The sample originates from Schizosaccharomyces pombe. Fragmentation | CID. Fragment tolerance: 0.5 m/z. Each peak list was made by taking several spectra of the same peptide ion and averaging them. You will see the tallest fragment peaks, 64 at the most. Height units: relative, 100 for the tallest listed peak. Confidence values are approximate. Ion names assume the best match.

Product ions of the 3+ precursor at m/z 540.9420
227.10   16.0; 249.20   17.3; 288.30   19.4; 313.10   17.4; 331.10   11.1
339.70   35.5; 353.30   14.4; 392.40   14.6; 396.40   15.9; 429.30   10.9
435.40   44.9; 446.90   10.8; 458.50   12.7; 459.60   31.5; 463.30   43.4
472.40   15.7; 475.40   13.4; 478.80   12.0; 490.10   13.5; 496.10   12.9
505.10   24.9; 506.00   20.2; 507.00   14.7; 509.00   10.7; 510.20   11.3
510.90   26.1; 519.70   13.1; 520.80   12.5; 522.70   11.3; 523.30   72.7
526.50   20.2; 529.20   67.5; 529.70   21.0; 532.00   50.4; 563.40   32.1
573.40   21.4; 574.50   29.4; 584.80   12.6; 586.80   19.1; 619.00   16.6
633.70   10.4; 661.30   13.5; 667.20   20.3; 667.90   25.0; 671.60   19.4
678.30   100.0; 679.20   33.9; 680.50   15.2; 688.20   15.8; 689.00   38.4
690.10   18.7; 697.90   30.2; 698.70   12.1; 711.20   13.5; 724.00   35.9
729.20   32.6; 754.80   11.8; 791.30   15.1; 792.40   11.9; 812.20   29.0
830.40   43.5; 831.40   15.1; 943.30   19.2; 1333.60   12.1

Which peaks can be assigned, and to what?
227.10 is b2+, 288.30 is y2+, 339.70 is y5++, 396.40 is y6++, 435.40 is y3+, 446.90 is y7++, 463.30 is b8-H2O++, 472.40 is b8++, 529.70 is b9++, 563.40 is y4+, 584.80 is b10-H2O++, 633.70 is y10++, 661.30 is y5-NH3+, 667.20 is b11++, 678.30 is y5+, 679.20 is y5+ isotope, 689.00 is y11-H2O++, 697.90 is y11++, 724.00 is b12++, 729.20 is b6+, 754.80 is y12++, 791.30 is y6+, 830.40 is b7+, 831.40 is b7+ isotope, 943.30 is b8+, 1333.60 is b11+

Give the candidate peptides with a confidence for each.
LLEEDETLDQFLR 0.99

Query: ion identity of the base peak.
The peak at m/z 678.30 is assigned to y5+, which represents the last 5 residues (DQFLR), charge 1+.

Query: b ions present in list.
b2, b6, b7, b8, b9, b11 and b12.

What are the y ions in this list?
y2, y3, y4, y5, y6, y7, y10, y11 and y12.

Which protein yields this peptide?
Fimbrin (fim1, O59945), residues 248 to 260.